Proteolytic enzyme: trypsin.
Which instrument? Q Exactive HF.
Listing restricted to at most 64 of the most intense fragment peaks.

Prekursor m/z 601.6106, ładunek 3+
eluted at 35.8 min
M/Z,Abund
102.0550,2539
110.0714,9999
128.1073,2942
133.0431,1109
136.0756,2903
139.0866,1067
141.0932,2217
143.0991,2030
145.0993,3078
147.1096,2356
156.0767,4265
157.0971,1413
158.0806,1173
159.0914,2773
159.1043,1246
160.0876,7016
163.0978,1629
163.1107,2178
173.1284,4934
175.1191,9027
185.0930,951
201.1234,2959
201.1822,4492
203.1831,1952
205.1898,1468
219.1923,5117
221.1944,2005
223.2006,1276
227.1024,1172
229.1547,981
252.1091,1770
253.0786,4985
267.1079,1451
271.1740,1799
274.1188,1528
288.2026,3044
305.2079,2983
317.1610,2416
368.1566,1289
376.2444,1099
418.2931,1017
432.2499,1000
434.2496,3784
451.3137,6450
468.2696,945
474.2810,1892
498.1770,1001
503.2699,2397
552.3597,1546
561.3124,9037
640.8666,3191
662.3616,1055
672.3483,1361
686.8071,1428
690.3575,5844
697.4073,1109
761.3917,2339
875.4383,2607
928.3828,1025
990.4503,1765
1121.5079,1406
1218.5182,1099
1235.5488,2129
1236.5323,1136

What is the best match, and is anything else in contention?
VTTEHNMDNAESWLR (prob. 99%)

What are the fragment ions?
imm H 110.07; y4 561.31; y1 175.12; y5 690.36; a2 173.13; y2 288.20; b2 201.12; imm W 159.09; y7 875.44; imm E 102.06; y6 761.39; y10 1235.55; y3 474.28; y2-NH3 271.17; y11++ 686.81; y9 1121.51; y5-H2O 672.35; int. TEH 368.16; y10-NH3 1218.52; b8 928.38; int. HNMD 498.18

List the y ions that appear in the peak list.
y1, y2, y3, y4, y5, y6, y7, y9, y10 and y11.

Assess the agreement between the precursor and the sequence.
+2.6 ppm, based on a calculated m/z of 601.6091.